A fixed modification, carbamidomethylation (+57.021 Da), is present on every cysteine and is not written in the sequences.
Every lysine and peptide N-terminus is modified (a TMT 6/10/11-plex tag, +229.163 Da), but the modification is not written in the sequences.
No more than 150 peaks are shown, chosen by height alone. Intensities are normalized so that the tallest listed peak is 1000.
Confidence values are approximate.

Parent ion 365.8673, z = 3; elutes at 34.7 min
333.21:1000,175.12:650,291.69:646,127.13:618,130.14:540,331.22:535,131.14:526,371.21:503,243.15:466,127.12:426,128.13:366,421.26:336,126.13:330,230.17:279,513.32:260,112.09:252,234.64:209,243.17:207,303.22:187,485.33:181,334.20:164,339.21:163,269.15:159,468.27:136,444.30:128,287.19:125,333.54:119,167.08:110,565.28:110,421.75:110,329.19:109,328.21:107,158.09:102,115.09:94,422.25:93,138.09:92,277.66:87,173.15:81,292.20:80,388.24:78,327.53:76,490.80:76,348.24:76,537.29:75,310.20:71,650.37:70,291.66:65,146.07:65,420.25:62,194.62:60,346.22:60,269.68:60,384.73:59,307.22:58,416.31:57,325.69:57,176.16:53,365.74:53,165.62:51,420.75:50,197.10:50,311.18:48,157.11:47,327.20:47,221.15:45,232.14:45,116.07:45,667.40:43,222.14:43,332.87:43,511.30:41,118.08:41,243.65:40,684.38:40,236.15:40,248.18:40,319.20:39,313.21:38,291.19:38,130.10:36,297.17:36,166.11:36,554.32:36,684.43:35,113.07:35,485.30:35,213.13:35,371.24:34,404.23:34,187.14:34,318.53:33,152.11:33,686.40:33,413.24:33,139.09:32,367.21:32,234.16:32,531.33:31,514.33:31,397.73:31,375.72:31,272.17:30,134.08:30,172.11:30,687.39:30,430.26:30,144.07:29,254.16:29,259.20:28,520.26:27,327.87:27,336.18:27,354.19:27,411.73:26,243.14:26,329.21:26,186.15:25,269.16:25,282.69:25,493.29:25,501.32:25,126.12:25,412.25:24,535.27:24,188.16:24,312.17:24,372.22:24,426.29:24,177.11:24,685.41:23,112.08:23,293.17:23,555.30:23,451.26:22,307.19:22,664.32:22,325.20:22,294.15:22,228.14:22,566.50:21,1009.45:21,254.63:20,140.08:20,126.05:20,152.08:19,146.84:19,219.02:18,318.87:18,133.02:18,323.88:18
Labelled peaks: 175.12 -> y1 +R | 166.11 -> y2^2 +R | 388.24 -> y3 +G | 194.62 -> y3^2 | 485.30 -> y4 +P | 243.15 -> y4^2 | 331.22 -> b1 +T | 444.30 -> b2 +L | 157.11 -> y1-H2O | 158.09 -> y1-NH3 | 313.21 -> y2-H2O | 371.21 -> y3-NH3 | 468.27 -> y4-NH3 | 234.64 -> y4-NH3^2 | 554.32 -> y5-H3PO4 | 277.66 -> y5-H3PO4^2 | 334.20 -> y6-H3PO4^2 | 426.29 -> b2-H2O | 513.32 -> b3-H3PO4 | 667.40 -> b5-H3PO4 | 412.25 -> b6-H3PO4^2 | 303.22 -> a1 | 416.31 -> a2 | 333.21 -> p-H3PO4^3 | 311.18 -> int(PGR) | 112.09 -> imm(R-NH3) | 230.17 -> whole tag | 126.12 -> reporter ion | 126.13 -> reporter ion | 127.12 -> reporter ion | 127.13 -> reporter ion | 128.13 -> reporter ion | 130.14 -> reporter ion | 131.14 -> reporter ion | 243.65 -> y4^2 isotope | 333.54 -> p-H3PO4^3 isotope | 372.22 -> y3-NH3 isotope | 514.33 -> b3-H3PO4 isotope
Best hit: TLS[Phospho]PGRR
ID confidence: 99%
Modified residues: phosphorylation on S3
Precursor mass error: +0.0 ppm
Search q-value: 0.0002
Order taken from the database: none

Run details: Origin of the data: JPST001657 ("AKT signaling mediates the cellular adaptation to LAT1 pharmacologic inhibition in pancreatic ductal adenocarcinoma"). The sample was obtained from Homo sapiens. Digestion: trypsin. Instrument | Q Exactive.